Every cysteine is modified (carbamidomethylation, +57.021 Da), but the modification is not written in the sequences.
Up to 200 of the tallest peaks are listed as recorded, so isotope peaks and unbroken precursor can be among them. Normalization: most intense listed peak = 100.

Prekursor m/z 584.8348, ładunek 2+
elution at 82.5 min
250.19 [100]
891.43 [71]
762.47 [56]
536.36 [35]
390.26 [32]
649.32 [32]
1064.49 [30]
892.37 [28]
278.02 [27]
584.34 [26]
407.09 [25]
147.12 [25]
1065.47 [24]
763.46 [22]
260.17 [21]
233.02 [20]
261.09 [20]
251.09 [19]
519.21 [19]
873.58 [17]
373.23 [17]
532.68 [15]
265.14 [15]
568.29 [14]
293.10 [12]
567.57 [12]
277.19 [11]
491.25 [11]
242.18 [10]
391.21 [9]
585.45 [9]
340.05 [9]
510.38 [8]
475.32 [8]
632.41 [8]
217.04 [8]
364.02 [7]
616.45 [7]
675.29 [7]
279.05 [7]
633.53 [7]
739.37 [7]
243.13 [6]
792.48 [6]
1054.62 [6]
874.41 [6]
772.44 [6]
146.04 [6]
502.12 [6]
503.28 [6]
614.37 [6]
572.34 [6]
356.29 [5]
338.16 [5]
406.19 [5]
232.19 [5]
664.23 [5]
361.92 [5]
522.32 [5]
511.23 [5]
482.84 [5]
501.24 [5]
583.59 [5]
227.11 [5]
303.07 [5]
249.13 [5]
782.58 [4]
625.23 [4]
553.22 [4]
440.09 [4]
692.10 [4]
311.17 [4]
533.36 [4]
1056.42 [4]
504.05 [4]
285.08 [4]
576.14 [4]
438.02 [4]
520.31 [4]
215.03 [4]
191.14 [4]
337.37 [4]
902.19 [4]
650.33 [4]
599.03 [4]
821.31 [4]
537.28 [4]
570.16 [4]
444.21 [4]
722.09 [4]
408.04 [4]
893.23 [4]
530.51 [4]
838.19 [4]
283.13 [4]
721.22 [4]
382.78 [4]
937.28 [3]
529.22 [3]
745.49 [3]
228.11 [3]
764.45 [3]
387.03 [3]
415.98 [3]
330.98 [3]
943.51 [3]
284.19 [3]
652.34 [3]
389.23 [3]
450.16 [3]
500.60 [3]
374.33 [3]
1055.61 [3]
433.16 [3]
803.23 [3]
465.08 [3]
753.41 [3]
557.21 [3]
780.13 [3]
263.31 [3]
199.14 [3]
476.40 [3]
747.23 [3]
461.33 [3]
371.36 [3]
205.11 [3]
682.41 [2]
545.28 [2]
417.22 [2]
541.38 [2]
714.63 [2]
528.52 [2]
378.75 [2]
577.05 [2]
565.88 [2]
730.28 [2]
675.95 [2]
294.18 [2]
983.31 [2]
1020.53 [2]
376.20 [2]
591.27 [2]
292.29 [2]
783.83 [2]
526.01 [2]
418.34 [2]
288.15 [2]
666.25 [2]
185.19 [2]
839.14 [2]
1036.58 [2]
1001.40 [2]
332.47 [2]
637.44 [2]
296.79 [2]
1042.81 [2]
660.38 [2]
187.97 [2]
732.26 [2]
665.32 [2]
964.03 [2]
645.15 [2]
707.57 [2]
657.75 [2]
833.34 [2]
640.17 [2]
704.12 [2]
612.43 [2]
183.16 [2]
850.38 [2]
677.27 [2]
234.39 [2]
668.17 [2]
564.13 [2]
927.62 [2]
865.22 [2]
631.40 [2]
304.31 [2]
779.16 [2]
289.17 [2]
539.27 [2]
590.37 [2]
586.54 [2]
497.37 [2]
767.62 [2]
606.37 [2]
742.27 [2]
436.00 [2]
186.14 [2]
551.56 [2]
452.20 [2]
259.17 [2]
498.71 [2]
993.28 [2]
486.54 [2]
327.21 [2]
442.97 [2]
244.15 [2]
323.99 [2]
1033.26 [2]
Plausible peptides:
* NYELIYILK - 99%
PTMs: none
Elemental formula: C57H89N11O15
Share of listed intensity explained: 36%
Cleavages seen: 8 of 8
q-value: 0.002
Protein: Small ribosomal subunit protein bS6 (rpsF, D6GT01)
Species: Filifactor alocis
Order taken from the database: none
Peaks accounted for:
147.12 y1
242.18 y2-H2O
250.19 a2
260.17 y2
278.02 b2
373.23 y3
374.33 y3 13C
407.09 b3
408.04 b3 13C
536.36 y4
537.28 y4 13C
632.41 y5-NH3
649.32 y5
650.33 y5 13C
762.47 y6
763.46 y6 13C
873.58 y7-H2O
891.43 y7
1036.58 y8-H2O
1054.62 y8
1055.61 y8 13C

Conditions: The material is from Filifactor alocis. Plate-grown cells (FAA, anaerobic, 3 days) suspended in PBS, digested with PreOmics iST kit; nano-LC C18 (EASY-Spray) 110 min gradient, Orbitrap Fusion DDA, HCD ion trap MS/MS; pooled reference sample for Progenesis label-free quantification. Sample details: material: cells; medium: fastidious anaerobe agar; time: 3 days; extract: tryptic digest (PreOmics iST). Digested with trypsin. For these measurements the instrument was Orbitrap Fusion and fragmentation was done by HCD. MS2 resolution: low (0.5 m/z tolerance).